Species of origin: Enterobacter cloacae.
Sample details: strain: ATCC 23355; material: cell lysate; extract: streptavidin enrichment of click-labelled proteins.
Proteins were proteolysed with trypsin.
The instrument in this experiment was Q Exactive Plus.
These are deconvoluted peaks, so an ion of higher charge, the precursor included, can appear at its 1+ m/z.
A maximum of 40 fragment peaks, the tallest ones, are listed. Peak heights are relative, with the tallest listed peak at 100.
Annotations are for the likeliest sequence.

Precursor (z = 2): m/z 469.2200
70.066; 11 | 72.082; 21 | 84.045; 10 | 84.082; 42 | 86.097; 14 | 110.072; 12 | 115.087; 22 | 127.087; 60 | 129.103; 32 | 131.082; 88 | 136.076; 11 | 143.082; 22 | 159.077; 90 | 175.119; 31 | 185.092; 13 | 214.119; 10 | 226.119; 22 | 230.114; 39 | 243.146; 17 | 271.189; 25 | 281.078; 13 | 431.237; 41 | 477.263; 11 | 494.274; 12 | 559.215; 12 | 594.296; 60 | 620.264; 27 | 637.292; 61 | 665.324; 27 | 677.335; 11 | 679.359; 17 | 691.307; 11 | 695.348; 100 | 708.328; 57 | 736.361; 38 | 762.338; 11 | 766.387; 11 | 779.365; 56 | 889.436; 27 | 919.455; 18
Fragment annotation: 175.119 -> y1 | 477.263 -> y3 | 637.292 -> y4 | 708.328 -> y5 | 779.365 -> y6 | 159.077 -> b2 | 230.114 -> b3 | 620.264 -> y4-NH3 | 691.307 -> y5-NH3 | 762.338 -> y6-NH3 | 131.082 -> a2 | 214.119 -> AAA internal
Possible identities:
* SAAAC[+57.0215]K[+43.0058]MR (90%)
Modifications: carbamidomethylation on C5 and carbamylation on K6
Calculated monoisotopic mass: 936.4270 Da
Share of listed intensity explained: 41%
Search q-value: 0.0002